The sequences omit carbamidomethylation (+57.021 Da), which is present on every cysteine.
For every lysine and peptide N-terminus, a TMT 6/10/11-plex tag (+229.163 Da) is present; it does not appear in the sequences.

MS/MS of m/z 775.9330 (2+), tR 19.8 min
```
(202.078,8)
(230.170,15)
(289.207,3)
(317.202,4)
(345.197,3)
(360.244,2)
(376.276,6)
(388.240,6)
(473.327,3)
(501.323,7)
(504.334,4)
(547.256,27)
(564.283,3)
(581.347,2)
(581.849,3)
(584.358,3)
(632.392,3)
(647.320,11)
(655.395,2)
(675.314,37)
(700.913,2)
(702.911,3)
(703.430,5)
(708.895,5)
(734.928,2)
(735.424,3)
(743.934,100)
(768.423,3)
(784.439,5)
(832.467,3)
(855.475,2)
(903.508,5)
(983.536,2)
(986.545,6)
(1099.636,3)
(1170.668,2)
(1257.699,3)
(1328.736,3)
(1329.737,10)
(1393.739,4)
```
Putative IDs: {"SALM[+15.9949]AEAQQK": "secure, 99%"}
Elemental formula: C60[13C]8H117N15[15N]2O21S
Calculated mass: 1549.8540 Da
Precursor mass error: -1.6 ppm
Matched intensity: 59%
Backbone bonds with an ion: 9 of 9
Neutral mass: 1549.851 Da
Annotation:
m/z 230.170: whole tag
m/z 289.207: a_1
m/z 317.202: b_1
m/z 360.244: a_2
m/z 376.276: y_1
m/z 388.240: b_2
m/z 473.327: a_3
m/z 501.323: b_3
m/z 504.334: y_2
m/z 584.358: b_4-CH4SO
m/z 632.392: y_3
m/z 655.395: b_5-CH4SO
m/z 703.430: y_4
m/z 743.934: parent-CH4SO²⁺
m/z 784.439: b_6-CH4SO
m/z 832.467: y_5
m/z 855.475: b_7-CH4SO
m/z 903.508: y_6
m/z 983.536: b_8-CH4SO
m/z 986.545: y_7-CH4SO
m/z 1099.636: y_8-CH4SO
m/z 1170.668: y_9-CH4SO

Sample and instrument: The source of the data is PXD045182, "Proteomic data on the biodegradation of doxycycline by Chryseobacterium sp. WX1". Derived from Chryseobacterium sp. P567. Experimental condition: strain: WX1; material: cells; time: 24 h; medium: doxycycline degradation medium. The protein sample was treated with trypsin for digestion. Instrument: Orbitrap Exploris 480; fragmentation: HCD.